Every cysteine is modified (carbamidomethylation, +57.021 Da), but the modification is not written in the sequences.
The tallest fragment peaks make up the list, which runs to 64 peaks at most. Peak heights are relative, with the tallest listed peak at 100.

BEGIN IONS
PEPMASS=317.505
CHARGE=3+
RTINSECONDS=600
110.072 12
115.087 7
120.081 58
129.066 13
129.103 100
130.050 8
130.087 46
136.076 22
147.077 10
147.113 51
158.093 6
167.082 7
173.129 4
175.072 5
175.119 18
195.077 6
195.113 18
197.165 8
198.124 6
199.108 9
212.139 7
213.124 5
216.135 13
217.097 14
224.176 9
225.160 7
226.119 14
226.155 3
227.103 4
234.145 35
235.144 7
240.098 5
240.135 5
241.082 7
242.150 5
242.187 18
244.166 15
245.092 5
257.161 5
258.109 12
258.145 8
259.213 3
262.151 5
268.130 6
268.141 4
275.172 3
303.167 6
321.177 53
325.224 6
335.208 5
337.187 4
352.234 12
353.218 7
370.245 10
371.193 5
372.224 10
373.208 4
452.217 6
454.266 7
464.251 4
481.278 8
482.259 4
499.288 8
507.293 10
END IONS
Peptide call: KLQEMSSK (confident, 99%)
Chemical formula: C39H71N11O14S
Monoisotopic mass: 949.4903 Da
Share of listed intensity explained: 49%
Cleavages seen: 6 of 7
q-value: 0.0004
From protein: Fatty acid synthase (Fasn, P19096)
Position in protein: 2180-2187
Species: Mus musculus
Order not fixed by the main ion series: K1-L2
What each peak is:
y1-H2O+	129.103
y1-NH3+	130.087
y1+	147.113
y2-H2O+	216.135
b2-H2O+	224.176
b2-NH3+	225.160
y2+	234.145
b2+	242.187
y3-H2O+	303.167
y3+	321.177
b3-H2O+	352.234
b3-NH3+	353.218
b3+	370.245
internal LQE	371.193
y4+	452.217
b4-H2O+	481.278
b4-NH3+	482.259
b4+	499.288

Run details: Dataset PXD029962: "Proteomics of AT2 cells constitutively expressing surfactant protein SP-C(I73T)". The sample was taken from Mus musculus. Sample details: strain: C57BL/6J; material: isolated lung alveolar type 2 cells; genotype: Sftpc I73T knock-in (I73T/CreERT). The digestion used trypsin. For these measurements the instrument was Q Exactive HF and fragmentation was done by HCD.